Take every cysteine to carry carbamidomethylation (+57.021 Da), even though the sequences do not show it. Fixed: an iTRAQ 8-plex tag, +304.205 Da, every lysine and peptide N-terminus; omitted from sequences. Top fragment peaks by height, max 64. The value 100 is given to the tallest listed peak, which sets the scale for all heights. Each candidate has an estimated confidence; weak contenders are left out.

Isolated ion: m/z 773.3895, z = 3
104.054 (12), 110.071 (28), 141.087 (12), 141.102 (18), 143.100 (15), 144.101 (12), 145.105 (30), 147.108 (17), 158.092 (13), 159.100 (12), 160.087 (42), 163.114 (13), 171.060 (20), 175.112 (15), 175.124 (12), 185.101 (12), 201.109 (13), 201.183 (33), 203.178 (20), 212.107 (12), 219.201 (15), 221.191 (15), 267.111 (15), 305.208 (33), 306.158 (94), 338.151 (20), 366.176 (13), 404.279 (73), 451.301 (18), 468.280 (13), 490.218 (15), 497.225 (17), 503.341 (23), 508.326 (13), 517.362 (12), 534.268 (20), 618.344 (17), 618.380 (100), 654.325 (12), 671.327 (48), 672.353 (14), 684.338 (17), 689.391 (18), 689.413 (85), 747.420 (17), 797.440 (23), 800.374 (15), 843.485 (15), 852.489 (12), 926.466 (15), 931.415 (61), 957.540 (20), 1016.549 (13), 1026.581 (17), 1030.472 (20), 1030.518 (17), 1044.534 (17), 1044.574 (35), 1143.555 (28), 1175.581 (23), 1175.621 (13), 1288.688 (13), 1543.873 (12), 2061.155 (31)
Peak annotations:
104.05	immonium M
110.07	immonium H
158.09	y1-NH3
267.11	internal EH
306.16	y2
366.18	internal HLD
404.28	b1
503.34	b2
534.27	y4
618.38	b3
671.33	y5
689.41	b4
800.37	y6
843.49	b6
931.42	y7
957.54	b8
1030.47	y8
1044.57	b9
1143.56	y9
1175.62	b10
1288.69	b11
Best match: VVDAPGGGSMLVMEHLDMR (confidence 99%)
Error: -3.0 ppm | Bond coverage: 14 of 18 | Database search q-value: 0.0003 | Organism: Mus musculus

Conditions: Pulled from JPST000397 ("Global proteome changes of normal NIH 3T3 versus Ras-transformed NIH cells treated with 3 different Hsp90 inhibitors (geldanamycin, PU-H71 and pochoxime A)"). The sample analysed here came from Mus musculus. Sample conditions: material: cultured fibroblast cells; time: 24 h treatment; medium: DMEM with 10% fetal bovine serum; mixed in run: normal NIH-3T3 and Ras-transformed NIH-3T3 cells treated with vehicle (DMSO), geldanamycin, PU-H71 or pochoxime A. Protein digestion was performed with trypsin. Which instrument? TripleTOF 5600.